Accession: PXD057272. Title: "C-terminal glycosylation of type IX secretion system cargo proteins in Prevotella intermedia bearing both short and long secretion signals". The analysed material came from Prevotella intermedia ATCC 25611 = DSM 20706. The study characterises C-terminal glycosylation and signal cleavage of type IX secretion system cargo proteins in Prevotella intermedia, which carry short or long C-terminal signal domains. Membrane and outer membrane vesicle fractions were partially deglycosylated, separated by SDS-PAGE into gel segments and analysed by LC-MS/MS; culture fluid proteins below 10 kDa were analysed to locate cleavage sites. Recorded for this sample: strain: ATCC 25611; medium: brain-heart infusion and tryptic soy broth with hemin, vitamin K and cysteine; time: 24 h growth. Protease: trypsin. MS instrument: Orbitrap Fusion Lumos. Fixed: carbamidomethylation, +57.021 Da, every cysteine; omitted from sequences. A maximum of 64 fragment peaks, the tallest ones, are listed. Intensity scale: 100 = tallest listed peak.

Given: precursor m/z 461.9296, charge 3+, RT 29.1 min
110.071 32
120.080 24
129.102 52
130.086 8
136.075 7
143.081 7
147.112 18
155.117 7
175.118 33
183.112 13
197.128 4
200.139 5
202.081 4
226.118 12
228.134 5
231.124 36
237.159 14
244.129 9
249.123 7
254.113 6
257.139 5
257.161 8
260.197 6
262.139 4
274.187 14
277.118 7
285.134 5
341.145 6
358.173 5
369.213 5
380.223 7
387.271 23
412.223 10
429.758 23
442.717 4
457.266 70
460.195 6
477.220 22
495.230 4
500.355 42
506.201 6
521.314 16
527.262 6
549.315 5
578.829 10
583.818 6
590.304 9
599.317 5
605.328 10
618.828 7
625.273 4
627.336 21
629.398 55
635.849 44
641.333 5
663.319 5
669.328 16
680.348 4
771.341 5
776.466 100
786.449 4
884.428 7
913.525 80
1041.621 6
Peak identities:
* 110.071 = H immonium
* 120.080 = F immonium
* 175.118 = y1
* 200.139 = a2
* 228.134 = b2
* 244.129 = int(DK)
* 249.123 = int(FE-CO)
* 257.139 = int(HF-CO)
* 257.161 = y2-NH3
* 274.187 = y2
* 277.118 = int(FE)
* 285.134 = int(HF)
* 358.173 = int(NDK)
* 380.223 = y6-NH3 2+
* 387.271 = y3
* 442.717 = b7 2+
* 457.266 = y7 2+
* 495.230 = int(NDKH)
* 500.355 = y4
* 521.314 = y8 2+
* 527.262 = int(HFEI)
* 578.829 = y9 2+
* 590.304 = b5-H2O
* 627.336 = y10-NH3 2+
* 629.398 = y5
* 635.849 = y10 2+
* 776.466 = y6
* 884.428 = b7
* 913.525 = y7
* 1041.621 = y8
Top candidate: INDKHFEIIVR (secure)
Elemental formula: C63H102N18O17; Explained intensity: 65%; Cleavages seen: 10 of 10; Source protein: DNA-directed RNA polymerase subunit beta' (rpoC, A0A2G9IHY2); Location: 1263-1273; Species: Prevotella intermedia; Neutral mass: 1382.767 Da; Residues whose order the peaks leave open: none